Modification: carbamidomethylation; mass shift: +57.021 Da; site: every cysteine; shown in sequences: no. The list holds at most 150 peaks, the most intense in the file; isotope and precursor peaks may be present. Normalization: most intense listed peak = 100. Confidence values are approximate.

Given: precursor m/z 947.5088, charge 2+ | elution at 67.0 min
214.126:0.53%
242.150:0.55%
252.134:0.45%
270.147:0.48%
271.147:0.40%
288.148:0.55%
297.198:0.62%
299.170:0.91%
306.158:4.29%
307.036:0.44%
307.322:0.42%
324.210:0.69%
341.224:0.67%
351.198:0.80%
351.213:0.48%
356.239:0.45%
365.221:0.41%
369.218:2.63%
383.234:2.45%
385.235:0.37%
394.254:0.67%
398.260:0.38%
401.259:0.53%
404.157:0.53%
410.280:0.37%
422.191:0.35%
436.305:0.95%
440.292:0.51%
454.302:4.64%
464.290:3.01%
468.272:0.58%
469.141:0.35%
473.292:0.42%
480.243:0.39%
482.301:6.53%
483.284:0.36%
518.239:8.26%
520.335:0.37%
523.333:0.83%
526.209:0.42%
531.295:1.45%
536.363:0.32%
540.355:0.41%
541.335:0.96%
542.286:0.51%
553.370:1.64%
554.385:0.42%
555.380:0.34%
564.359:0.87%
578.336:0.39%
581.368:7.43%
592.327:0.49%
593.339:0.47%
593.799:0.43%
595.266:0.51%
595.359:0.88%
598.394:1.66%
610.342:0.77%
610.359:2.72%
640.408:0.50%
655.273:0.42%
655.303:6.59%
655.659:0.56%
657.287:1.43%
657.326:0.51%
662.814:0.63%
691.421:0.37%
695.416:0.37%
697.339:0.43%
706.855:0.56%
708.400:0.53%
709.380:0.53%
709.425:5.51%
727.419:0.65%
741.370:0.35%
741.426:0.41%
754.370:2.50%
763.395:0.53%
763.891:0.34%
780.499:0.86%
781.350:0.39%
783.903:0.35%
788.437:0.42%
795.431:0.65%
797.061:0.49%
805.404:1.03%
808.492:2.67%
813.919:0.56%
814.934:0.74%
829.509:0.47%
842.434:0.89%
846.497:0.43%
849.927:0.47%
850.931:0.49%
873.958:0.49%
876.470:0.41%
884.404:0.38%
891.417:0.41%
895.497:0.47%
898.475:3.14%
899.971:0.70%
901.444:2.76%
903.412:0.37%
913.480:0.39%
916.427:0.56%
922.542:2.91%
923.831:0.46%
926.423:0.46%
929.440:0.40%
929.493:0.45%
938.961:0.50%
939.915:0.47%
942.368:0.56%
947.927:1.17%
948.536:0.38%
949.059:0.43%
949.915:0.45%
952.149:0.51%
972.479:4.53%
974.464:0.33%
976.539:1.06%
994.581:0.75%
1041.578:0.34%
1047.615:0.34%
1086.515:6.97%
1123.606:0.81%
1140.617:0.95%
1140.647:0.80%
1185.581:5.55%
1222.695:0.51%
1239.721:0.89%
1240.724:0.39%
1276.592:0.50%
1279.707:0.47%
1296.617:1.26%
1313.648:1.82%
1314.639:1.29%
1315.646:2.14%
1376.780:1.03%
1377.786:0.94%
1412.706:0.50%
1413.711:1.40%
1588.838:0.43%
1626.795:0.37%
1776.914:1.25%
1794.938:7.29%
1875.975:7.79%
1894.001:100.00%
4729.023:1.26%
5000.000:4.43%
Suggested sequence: VPATLVQVNAFVHPDMR
Certainty: 99%
Other candidates: none in contention
Formula: C85H136N24O23S | Calculated monoisotopic mass: 1892.9931 Da | Share of listed intensity explained: 73% | Bonds covered: 13 of 16 | Order not shown by the fragments: P2-A3, P14-D15, M16-R17
Annotated peaks:
  252.134 internal PAT-H2O
  270.147 internal PAT
  288.148 y2-H2O
  306.158 y2
  351.198 b4-H2O
  369.218 b4
  404.157 y3-NH3
  440.292 internal LVQV
  454.302 a5
  464.290 b5-H2O
  482.301 b5
  518.239 y4
  553.370 a6
  581.368 b6
  610.359 internal PATLVQ
  655.303 y5
  657.326 y11++
  691.421 b7-H2O
  706.855 y12++
  709.425 b7
  754.370 y6
  763.395 y13++
  763.891 y13++ isotope
  780.499 a8
  805.404 y14-NH3++
  808.492 b8
  813.919 y14++
  884.404 y7-NH3
  901.444 y7
  922.542 b9
  972.479 y8
  976.539 b10-NH3
  1086.515 y9
  1123.606 b11-NH3
  1140.647 b11
  1185.581 y10
  1222.695 b12-NH3
  1239.721 b12
  1240.724 b12 isotope
  1296.617 y11-NH3
  1313.648 y11
  1376.780 b13
  1377.786 b13 isotope
  1412.706 y12
  1588.838 b15
  1776.914 y16-H2O
  1794.938 y16
  1894.001 precursor

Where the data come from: Organism(s): Adineta vaga. Protein cleavage by trypsin. Instrument of acquisition: timsTOF Pro.